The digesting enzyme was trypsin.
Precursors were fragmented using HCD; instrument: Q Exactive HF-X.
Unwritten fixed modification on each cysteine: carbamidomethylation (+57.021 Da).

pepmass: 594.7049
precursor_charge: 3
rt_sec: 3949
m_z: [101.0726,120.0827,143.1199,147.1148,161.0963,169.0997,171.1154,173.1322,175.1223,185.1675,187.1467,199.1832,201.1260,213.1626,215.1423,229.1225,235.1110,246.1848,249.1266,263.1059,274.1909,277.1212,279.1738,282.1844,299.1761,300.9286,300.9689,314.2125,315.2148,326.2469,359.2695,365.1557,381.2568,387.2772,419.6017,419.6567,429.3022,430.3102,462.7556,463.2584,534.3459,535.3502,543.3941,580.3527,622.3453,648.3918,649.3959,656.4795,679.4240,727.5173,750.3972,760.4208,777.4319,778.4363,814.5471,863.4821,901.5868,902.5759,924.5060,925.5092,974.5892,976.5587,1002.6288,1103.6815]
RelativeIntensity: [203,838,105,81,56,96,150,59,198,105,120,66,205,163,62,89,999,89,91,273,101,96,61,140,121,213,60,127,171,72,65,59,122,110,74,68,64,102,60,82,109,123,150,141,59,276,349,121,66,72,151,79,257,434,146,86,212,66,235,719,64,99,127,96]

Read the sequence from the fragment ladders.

The neutral mass calculated from the precursor m/z 594.7049 and charge 3+ is 1781.093 Da.

Reading the y ions from the C-terminus, with water plus a proton (19.018) as the start:
y1 147.1148: +128.0970 = K
y2 246.1848: +99.0700 = V
y3 359.2695: +113.0847 = L/I
y4 430.3102: +71.0407 = A
y5 543.3941: +113.0839 = L/I
y6 656.4795: +113.0854 = L/I
y7 727.5173: +71.0378 = A
y8 814.5471: +87.0298 = S
y9 901.5868: +87.0397 = S
y10 1002.6288: +101.0420 = T
y11 1103.6815: +101.0527 = T
Beyond the last y ion, up to the whole peptide (MH+): 678.42 = a stretch of undetermined residues

b ladder, read from the N-terminal end, beginning with a proton (1.007):
b2 171.1154: +170.1081 = tentatively A + V, or G + L/I, order unknown
b3 299.1761: +128.0607 = Q
b 580.3527: +281.1766 = a stretch of undetermined residues
b 679.4240: +99.0713 = V

Together the steps give [170.1081]Q[281.1766]VTTSSALLALVK, with each open stretch written as its mass. L is written for L/I.

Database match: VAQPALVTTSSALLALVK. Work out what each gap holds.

The gap of 170.1081 is VA, calculated 170.106.
The gap of 281.1766 is PAL, calculated 281.174.
Its calculated mass is 1781.066 Da, and the precursor gives 1781.093.

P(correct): 99%
Peak labels:
147.1148,y1
246.1848,y2
359.2695,y3
430.3102,y4
543.3941,y5
656.4795,y6
727.5173,y7
814.5471,y8
901.5868,y9
1002.6288,y10
1103.6815,y11
171.1154,b2
299.1761,b3
580.3527,b6
679.4240,b7
143.1199,a2
282.1844,internal-PAL
314.2125,internal-LVT
381.2568,internal-PALV
101.0726,immonium Q